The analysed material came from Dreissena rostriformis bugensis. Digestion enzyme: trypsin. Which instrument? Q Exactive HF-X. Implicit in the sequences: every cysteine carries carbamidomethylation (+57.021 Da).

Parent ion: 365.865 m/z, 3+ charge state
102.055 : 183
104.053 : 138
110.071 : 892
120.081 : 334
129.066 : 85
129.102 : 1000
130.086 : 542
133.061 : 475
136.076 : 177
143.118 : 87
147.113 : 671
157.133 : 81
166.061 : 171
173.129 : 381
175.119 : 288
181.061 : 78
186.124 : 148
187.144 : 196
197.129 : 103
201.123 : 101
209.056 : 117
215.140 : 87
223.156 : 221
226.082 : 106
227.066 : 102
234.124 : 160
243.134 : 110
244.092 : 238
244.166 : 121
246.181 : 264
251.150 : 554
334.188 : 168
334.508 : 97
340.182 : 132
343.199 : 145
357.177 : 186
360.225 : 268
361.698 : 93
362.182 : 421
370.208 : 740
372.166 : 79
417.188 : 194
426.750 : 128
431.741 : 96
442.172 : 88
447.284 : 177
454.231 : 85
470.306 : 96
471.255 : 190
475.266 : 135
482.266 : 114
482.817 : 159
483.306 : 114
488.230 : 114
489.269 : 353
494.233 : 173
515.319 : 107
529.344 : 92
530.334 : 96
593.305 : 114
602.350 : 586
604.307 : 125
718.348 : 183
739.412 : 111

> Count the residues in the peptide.
It contains 9 residues.

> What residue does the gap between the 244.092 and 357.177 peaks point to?
The spacing of 113.085 matches leucine or isoleucine (L/I), whose residue mass is 113.084.

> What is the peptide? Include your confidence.
DQLHLENVK
Match confidence: confident

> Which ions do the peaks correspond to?
* 129.102 = y1-H2O
* 110.071 = imm. H
* 370.208 = y6++
* 147.113 = y1
* 602.350 = y5
* 251.150 = int(LH)
* 130.086 = y1-NH3
* 489.269 = y4
* 360.225 = y3
* 246.181 = y2
* 244.092 = b2
* 223.156 = int(LH-CO)
* 471.255 = y4-H2O
* 357.177 = b3
* 718.348 = b6-H2O
* 102.055 = imm. E
* 494.233 = b4
* 343.199 = y3-NH3
* 426.750 = y7++
* 482.266 = y8-NH3++
* 739.412 = y6
* 243.134 = int(LE)
* 226.082 = b2-H2O
* 227.066 = b2-NH3
* 361.698 = y6-NH3++
* 215.140 = int(LE-CO)

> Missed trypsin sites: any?
None.

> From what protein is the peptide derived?
FERM domain-containing protein (DPMN_055454, A0A9D4CQT9, Dreissena polymorpha), residues 531 to 539.